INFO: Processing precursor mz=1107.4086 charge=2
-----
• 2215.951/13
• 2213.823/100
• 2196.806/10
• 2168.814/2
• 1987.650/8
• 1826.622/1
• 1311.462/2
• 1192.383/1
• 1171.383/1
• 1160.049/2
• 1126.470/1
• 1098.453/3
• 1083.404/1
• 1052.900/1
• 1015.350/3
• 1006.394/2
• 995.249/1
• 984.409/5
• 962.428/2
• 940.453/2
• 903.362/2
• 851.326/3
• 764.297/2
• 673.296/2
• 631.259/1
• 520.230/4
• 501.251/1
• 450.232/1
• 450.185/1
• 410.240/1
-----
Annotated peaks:
520.23 y(4)
764.30 y(6) +DE
851.33 y(7) +S
1311.46 y(11)
1987.65 y(17)
501.25 b(4)
673.30 b(6) +GD
903.36 b(8) +N[Deamidated]D
631.26 y(5)-H2O
2213.82 precursor
Hits: {"LLC[Carbamidomethyl]NGDN[Deamidated]DC[Carbamidomethyl]GDQSDEANC[Carbamidomethyl]R": "85%", "something else": "15%"}
Modifications: carbamidomethylation on C3, deamidation on N7, carbamidomethylation on C9 and carbamidomethylation on C18
Monoisotopic mass: 2212.8056 Da
Share of listed intensity explained: 69%
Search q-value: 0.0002
From protein: Complement component C8 beta chain (C8B, P07358)
Neutral mass: 2212.803 Da
Order not fixed by the main ion series: C3-N4, G5-D6, N7-D8, C9-Q12, D14-E15, A16-R19

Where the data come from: The sample analysed here came from Homo sapiens. The digest was prepared with trypsin. Measured on timsTOF Pro. These are deconvoluted peaks, so an ion of higher charge, the precursor included, can appear at its 1+ m/z.